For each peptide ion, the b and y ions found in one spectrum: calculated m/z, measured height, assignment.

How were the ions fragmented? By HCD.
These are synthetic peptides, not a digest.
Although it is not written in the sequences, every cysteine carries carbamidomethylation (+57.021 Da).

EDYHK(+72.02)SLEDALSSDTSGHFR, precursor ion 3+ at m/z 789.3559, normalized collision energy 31
175.119|35.4 <y1>
245.077|36.3 <b2>
258.638|3.4 <y4(2+)>
322.187|26.6 <y2>
352.677|10.3 <y6(2+)>
410.191|3.9 <y7(2+)>
459.246|7.7 <y3>
473.219|9.0 <b7(2+)>
497.223|18.5 <y9(2+)>
516.268|9.7 <y4>
537.741|4.1 <b8(2+)>
545.199|14.0 <b4>
589.283|18.7 <y11(2+)>
595.254|27.2 <b9(2+)>
603.300|56.0 <y5>
630.773|17.8 <b10(2+)>
646.797|2.7 <y12(2+)>
819.374|36.2 <y7>
832.347|13.0 <b6>
882.384|0.5 <b15(2+)>
906.406|61.0 <y8>
945.431|4.2 <b7>
993.438|100.0 <y9>
1074.474|1.9 <b8>
1096.474|2.9 <b19(2+)>
1106.522|9.3 <y10>
1177.560|4.0 <y11>
1189.501|5.2 <b9>
1260.538|17.5 <b10>
1292.587|5.5 <y12>

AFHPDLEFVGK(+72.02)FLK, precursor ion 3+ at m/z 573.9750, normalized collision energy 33
147.113|16.7 <y1>
260.197|14.6 <y2>
332.705|1.4 <y5(2+)>
356.172|41.0 <b3>
382.239|5.9 <y6(2+)>
407.265|22.1 <y3>
568.251|14.6 <b5>
607.381|8.4 <y4>
664.403|100.0 <y5>
681.336|24.0 <b6>
763.471|31.9 <y6>
810.378|61.5 <b7>
910.540|15.8 <y7>
957.446|27.1 <b8>

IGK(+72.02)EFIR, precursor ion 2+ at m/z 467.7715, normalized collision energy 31
171.113|13.0 <b2>
175.119|26.0 <y1>
288.203|6.8 <y2>
324.174|1.2 <b5(2+)>
371.229|12.4 <b3>
382.719|10.4 <y5(2+)>
411.229|5.5 <y6(2+)>
435.271|15.8 <y3>
500.271|1.5 <b4>
564.314|32.3 <y4>
647.340|22.6 <b5>
760.424|1.5 <b6>
764.430|20.5 <y5>
821.452|100.0 <y6>

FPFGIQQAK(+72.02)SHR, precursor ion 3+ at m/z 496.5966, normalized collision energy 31
156.593|3.3 <y2(2+)>
175.119|62.3 <y1>
200.109|7.0 <y3(2+)>
245.128|54.8 <b2>
300.167|17.0 <y4(2+)>
312.178|34.1 <y2>
335.685|20.6 <y5(2+)>
399.210|77.7 <y3>
399.714|3.5 <y6(2+)>
449.218|14.1 <b4>
463.744|11.1 <y7(2+)>
520.286|10.1 <y8(2+)>
545.290|5.3 <b9(2+)>
548.797|63.3 <y9(2+)>
562.302|18.5 <b5>
599.326|70.3 <y4>
622.331|100.0 <y10(2+)>
670.363|89.5 <y5>
670.857|37.6 <y11(2+)>
690.361|13.7 <b6>
798.422|41.7 <y6>
818.420|11.6 <b7>
889.457|2.4 <b8>
926.480|32.1 <y7>
1039.564|5.9 <y8>
1096.586|11.8 <y9>
1176.605|0.2 <b10>

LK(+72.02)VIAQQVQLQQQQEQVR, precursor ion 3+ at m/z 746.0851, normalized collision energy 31
175.119|82.0 <y1>
266.148|0.8 <y4(2+)>
274.187|39.6 <y2>
299.202|15.9 <b5(2+)>
314.207|100.0 <b2>
363.231|44.3 <b6(2+)>
394.206|3.6 <y6(2+)>
402.246|31.4 <y3>
413.276|74.1 <b3>
427.261|39.3 <b7(2+)>
458.236|3.9 <y7(2+)>
476.795|11.4 <b8(2+)>
522.265|7.0 <y8(2+)>
526.360|49.5 <b4>
531.289|30.4 <y4>
578.807|1.5 <y9(2+)>
597.397|34.9 <b5>
659.347|28.0 <y5>
692.371|0.7 <y11(2+)>
725.456|18.7 <b6>
787.406|41.4 <y6>
820.429|2.2 <y13(2+)>
853.514|35.8 <b7>
855.948|2.2 <y14(2+)>
915.464|67.5 <y7>
952.583|12.4 <b8>
1043.523|87.5 <y8>
1080.641|6.4 <b9>
1156.607|37.8 <y9>
1193.725|0.7 <b10>
1284.666|44.5 <y10>
1383.734|7.9 <y11>
1511.792|2.2 <y12>
1710.888|0.6 <y14>

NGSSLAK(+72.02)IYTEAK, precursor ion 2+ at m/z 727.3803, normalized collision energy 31
147.113|100.0 <y1>
172.072|85.4 <b2>
218.150|62.8 <y2>
259.104|47.5 <b3>
346.136|32.8 <b4>
347.193|47.2 <y3>
448.240|34.5 <y4>
459.220|30.0 <b5>
462.755|19.0 <y7(2+)>
498.274|11.6 <y8(2+)>
530.257|24.2 <b6>
598.332|12.3 <y10(2+)>
611.304|75.8 <y5>
724.388|61.2 <y6>
730.373|4.7 <b7>
924.504|41.9 <y7>
995.541|77.3 <y8>
1108.625|5.5 <y9>
1195.657|4.9 <y10>
1339.710|16.0 <y12>

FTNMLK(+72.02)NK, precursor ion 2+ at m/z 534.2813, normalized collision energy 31
147.113|29.0 <y1>
249.123|46.6 <b2>
261.156|50.8 <y2>
353.202|3.4 <y5(2+)>
363.166|25.7 <b3>
404.207|4.9 <b6(2+)>
410.223|2.3 <y6(2+)>
460.747|0.4 <y7(2+)>
461.229|0.8 <b7(2+)>
461.272|70.8 <y3>
494.207|7.4 <b4>
574.356|71.9 <y4>
607.291|3.4 <b5>
705.396|47.7 <y5>
807.407|2.4 <b6>
819.439|100.0 <y6>
920.487|33.2 <y7>

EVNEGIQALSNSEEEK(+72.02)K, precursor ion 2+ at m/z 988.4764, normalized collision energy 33
147.113|16.6 <y1>
229.118|9.1 <b2>
343.161|14.8 <b3>
347.229|68.6 <y2>
472.204|9.6 <b4>
476.271|22.5 <y3>
529.225|12.0 <b5>
605.314|32.1 <y4>
642.309|14.6 <b6>
734.357|18.8 <y5>
821.389|27.4 <y6>
935.432|31.2 <y7>
1022.464|100.0 <y8>
1135.548|69.3 <y9>
1206.585|90.7 <y10>
1334.643|50.3 <y11>
1447.728|10.7 <y12>
1504.749|21.0 <y13>

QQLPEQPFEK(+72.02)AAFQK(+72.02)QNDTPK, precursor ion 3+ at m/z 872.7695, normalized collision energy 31
147.113|83.0 <y1>
244.166|100.0 <y2>
257.124|56.0 <b2>
345.213|16.7 <y3>
370.208|39.3 <b3>
460.240|4.5 <y4>
515.762|10.4 <y8(2+)>
574.283|47.3 <y5>
596.304|2.7 <b5>
649.325|9.4 <b10(2+)>
660.333|4.0 <y11(2+)>
702.342|36.5 <y6>
724.362|51.4 <b6>
793.896|5.5 <b13(2+)>
902.458|34.3 <y7>
1097.526|5.8 <b9>
1124.050|5.4 <y18(2+)>
1177.585|17.0 <y9>
1180.592|3.2 <y19(2+)>
1235.598|5.6 <b20(2+)>
1248.622|31.3 <y10>
1297.642|2.6 <b10>
1319.659|11.1 <y11>

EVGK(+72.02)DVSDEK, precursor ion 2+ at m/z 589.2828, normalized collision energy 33
147.113|14.0 <y1>
229.118|10.3 <b2>
276.155|31.8 <y2>
286.140|0.5 <b3>
391.182|14.8 <y3>
446.717|5.8 <y7(2+)>
475.227|4.5 <y8(2+)>
478.214|50.4 <y4>
486.256|0.7 <b4>
524.761|2.6 <y9(2+)>
577.283|33.3 <y5>
601.283|0.9 <b5>
692.310|100.0 <y6>
700.351|0.3 <b6>
892.426|11.3 <y7>
902.410|0.8 <b8>
949.447|95.4 <y8>
1031.453|0.4 <b9>
1048.516|2.4 <y9>

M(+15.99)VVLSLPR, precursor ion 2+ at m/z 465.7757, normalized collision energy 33
175.119|19.9 <y1>
247.111|27.4 <b2>
272.172|12.2 <y2>
346.180|25.5 <b3>
385.256|7.2 <y3>
472.288|40.9 <y4>
585.372|70.0 <y5>
684.440|100.0 <y6>
783.509|10.7 <y7>

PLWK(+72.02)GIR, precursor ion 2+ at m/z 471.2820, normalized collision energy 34
175.119|11.7 <y1>
211.144|15.7 <b2>
288.203|2.2 <y2>
299.173|0.7 <b4(2+)>
345.224|14.4 <y3>
366.214|2.3 <y5(2+)>
384.226|0.4 <b6(2+)>
397.223|2.1 <b3>
422.756|1.3 <y6(2+)>
545.341|27.9 <y4>
597.340|1.0 <b4>
654.361|0.8 <b5>
731.420|100.0 <y5>
844.504|55.1 <y6>

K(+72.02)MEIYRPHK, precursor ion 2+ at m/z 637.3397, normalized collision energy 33
147.113|14.6 <y1>
332.164|34.7 <b2>
381.224|18.2 <y3>
461.206|27.3 <b3>
537.282|8.4 <y8(2+)>
537.326|18.4 <y4>
700.389|42.5 <y5>
813.473|47.9 <y6>
893.455|17.1 <b6>
942.516|100.0 <y7>
1073.556|41.2 <y8>
1127.567|10.2 <b8>